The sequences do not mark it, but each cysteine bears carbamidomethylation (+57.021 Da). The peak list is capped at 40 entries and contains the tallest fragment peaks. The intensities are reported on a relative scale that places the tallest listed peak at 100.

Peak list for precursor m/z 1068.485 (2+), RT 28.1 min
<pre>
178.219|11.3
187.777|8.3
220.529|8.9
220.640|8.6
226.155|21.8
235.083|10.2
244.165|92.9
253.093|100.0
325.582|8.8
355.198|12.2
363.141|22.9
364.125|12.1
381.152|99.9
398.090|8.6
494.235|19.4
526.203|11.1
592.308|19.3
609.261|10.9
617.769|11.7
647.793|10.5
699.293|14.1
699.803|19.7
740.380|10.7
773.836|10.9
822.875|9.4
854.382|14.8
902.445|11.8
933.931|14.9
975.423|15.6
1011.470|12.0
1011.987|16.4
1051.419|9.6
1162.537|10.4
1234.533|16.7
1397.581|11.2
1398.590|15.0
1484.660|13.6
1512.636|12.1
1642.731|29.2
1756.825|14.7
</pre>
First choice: DHQIGTGHEMQYFYGQPK, 99%
Modifications: none
Explained intensity: 73%
From protein: YD repeat protein (Fjoh_0606, A5FMC0)
Organism: Flavobacterium johnsoniae
Neutral mass: 2134.955 Da
Order not fixed by the main ion series: D1-H2, G5-T6, G7-E9, M10-Q11, Y14-Q16, P17-K18
Matched peaks:
- 226.16: y2-H2O
- 235.08: b2-H2O
- 244.17: y2
- 253.09: b2
- 355.20: y3-NH3
- 363.14: b3-H2O
- 364.13: b3-NH3
- 381.15: b3
- 494.24: b4
- 592.31: y5
- 609.26: b11-NH3^2
- 617.77: b11^2
- 699.29: b12^2
- 902.45: y7
- 933.93: y16-NH3^2
- 975.42: b9
- 1234.53: b11
- 1397.58: b12
- 1398.59: b12 iso1
- 1484.66: y12
- 1642.73: y14

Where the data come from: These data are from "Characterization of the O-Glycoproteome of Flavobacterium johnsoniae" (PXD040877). Origin (species): Flavobacterium johnsoniae UW101. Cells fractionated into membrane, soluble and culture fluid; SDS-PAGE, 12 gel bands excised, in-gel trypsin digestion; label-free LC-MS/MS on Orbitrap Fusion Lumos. Digestion: trypsin. Which instrument? Orbitrap Fusion Lumos.